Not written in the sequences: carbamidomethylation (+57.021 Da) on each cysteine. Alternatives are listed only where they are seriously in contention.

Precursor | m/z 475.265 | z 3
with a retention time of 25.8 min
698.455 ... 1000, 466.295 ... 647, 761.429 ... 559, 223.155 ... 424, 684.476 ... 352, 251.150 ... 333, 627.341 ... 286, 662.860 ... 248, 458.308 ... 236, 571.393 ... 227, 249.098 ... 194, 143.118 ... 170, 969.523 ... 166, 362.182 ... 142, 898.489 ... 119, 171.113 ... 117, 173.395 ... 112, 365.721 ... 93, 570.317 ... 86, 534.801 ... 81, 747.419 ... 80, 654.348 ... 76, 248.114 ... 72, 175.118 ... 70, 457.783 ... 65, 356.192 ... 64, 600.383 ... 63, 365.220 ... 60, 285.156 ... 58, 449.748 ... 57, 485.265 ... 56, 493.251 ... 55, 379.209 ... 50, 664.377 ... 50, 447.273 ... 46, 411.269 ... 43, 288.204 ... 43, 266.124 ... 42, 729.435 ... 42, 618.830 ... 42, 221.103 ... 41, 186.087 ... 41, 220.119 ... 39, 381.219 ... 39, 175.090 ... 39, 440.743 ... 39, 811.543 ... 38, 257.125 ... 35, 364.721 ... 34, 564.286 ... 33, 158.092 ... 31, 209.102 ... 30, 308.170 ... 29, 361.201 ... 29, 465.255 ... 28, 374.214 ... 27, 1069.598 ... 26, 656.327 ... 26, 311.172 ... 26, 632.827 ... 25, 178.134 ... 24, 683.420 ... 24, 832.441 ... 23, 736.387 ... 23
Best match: VANAVAHPSIVW[+3.9949]R
Est. probability: 0.65
Next best: none close
Measured neutral mass: 1422.773 Da
Fragment annotation:
mz,ion
761.43,y6
627.34,y11(2+)
662.86,y12(2+)
143.12,a2
969.52,y8
898.49,y7
171.11,b2
570.32,y10(2+)
534.80,y9(2+)
654.35,y12-17(2+)
175.12,y1
356.19,b4
285.16,b3
449.75,y7(2+)
485.27,y8(2+)
379.21,int(AVAH)
664.38,y5
618.83,y11-17(2+)
381.22,y6(2+)
440.74,y7-18(2+)
257.13,int(ANA)
158.09,y1-17
308.17,int(VAH)

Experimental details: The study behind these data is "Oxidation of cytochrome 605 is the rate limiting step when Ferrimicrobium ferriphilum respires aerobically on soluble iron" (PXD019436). In terms of species, the sample is from Ferrimicrobium acidiphilum DSM 19497. Conditions of this sample: run type: fraction series; strain: DSM 19497; material: cells; fraction: basic reverse phase fraction 11. The protease used was trypsin. The fragmentation method was HCD, and the measurements were made on Orbitrap Fusion.